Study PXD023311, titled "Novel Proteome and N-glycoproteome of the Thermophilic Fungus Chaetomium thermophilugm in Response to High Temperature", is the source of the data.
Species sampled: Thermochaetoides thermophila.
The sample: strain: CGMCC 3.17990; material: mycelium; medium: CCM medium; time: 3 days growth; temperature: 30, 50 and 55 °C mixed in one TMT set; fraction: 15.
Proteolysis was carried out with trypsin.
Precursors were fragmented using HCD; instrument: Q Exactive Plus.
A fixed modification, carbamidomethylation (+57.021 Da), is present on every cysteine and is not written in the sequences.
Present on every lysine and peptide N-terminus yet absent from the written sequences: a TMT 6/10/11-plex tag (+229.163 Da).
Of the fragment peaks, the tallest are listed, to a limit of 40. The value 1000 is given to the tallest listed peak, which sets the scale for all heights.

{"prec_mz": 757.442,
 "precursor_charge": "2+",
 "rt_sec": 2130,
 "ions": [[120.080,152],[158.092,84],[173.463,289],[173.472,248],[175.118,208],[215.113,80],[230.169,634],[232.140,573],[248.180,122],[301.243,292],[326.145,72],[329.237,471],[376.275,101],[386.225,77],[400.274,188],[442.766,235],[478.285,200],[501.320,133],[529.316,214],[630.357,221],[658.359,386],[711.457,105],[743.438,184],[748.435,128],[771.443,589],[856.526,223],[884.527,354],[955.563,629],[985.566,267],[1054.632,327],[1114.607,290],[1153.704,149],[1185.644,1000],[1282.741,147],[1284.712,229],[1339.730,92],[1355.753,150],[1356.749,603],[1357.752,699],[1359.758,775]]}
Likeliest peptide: VAEEIIAVVEGR, near certain
Modifications: only the fixed ones
Monoisotopic mass: 1512.8714 Da
Intensity explained: 65%
Cleavages seen: 11 of 11
Protein match: Small ribosomal subunit protein uS7m (CTHT_0042390, G0SAI3)
Measured neutral mass: 1512.869 Da
Explained peaks: 158.092 -> y(1)-NH3 | 175.118 -> y(1) | 215.113 -> y(2)-NH3 | 230.169 -> cleaved tag | 232.140 -> y(2) | 301.243 -> a(1) | 329.237 -> b(1) | 400.274 -> b(2) | 501.320 -> a(3) | 529.316 -> b(3) | 630.357 -> y(6) | 658.359 -> b(4) | 743.438 -> y(7) | 748.435 -> prec-H2O 2+ | 771.443 -> b(5) | 856.526 -> y(8) | 884.527 -> b(6) | 955.563 -> b(7) | 985.566 -> y(9) | 1054.632 -> b(8) | 1114.607 -> y(10) | 1153.704 -> b(9) | 1185.644 -> y(11) | 1282.741 -> b(10)